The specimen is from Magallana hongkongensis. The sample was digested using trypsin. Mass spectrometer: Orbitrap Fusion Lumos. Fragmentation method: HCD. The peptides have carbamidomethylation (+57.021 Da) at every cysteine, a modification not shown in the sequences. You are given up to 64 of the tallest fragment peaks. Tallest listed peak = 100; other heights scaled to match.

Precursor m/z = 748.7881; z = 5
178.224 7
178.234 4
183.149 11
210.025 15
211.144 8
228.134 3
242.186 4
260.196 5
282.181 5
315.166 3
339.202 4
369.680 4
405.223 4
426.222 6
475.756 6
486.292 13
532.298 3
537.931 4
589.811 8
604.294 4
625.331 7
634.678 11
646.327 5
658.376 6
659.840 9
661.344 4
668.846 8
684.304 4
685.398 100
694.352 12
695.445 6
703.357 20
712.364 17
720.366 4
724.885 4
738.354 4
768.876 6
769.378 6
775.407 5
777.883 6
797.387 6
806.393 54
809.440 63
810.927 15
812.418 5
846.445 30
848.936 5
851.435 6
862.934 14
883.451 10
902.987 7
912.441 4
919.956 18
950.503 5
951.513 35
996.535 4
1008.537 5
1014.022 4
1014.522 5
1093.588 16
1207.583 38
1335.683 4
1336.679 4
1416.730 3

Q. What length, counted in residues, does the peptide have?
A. It has 36 residues.

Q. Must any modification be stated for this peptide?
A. Yes. To report: deamidation on N3.

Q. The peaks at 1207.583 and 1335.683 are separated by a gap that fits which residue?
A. Taking the difference yields 128.100, in agreement with lysine (K), residue mass 128.095.

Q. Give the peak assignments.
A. 183.149 -> internal PL-CO | 211.144 -> internal PL | 228.134 -> internal LN | 242.186 -> y2-H2O | 260.196 -> y2 | 282.181 -> internal PLA | 315.166 -> b3 | 369.680 -> b7²⁺ | 405.223 -> y7²⁺ | 426.222 -> b8²⁺ | 475.756 -> b9²⁺ | 486.292 -> y4 | 532.298 -> b10²⁺ | 537.931 -> b16³⁺ | 589.811 -> b11²⁺ | 604.294 -> y11²⁺ | 625.331 -> b12²⁺ | 634.678 -> y18³⁺ | 659.840 -> b13-H2O²⁺ | 668.846 -> b13²⁺ | 703.357 -> b14-H2O²⁺ | 712.364 -> b14²⁺ | 724.885 -> y13²⁺ | 738.354 -> b7 | 768.876 -> b15-H2O²⁺ | 769.378 -> b15-H2O²⁺ iso1 | 775.407 -> y14²⁺ | 777.883 -> b15²⁺ | 797.387 -> b16-H2O²⁺ | 806.393 -> b16²⁺ | 809.440 -> y7 | 810.927 -> y15²⁺ | 846.445 -> y16²⁺ | 851.435 -> b8 | 862.934 -> b17²⁺ | 902.987 -> y17²⁺ | 919.956 -> b18²⁺ | 950.503 -> b9 | 951.513 -> y18²⁺ | 1008.537 -> y19²⁺ | 1093.588 -> y21²⁺ | 1207.583 -> y11 | 1335.683 -> y12 | 1336.679 -> b13

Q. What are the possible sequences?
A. KAN[+0.9840]GQTHIVIDASSMGLNPLAATLKPGEDPPEPEIK (strong)

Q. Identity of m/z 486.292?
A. mz=486.292; ion=y4; description=the last 4 residues (PEIK), charge 1+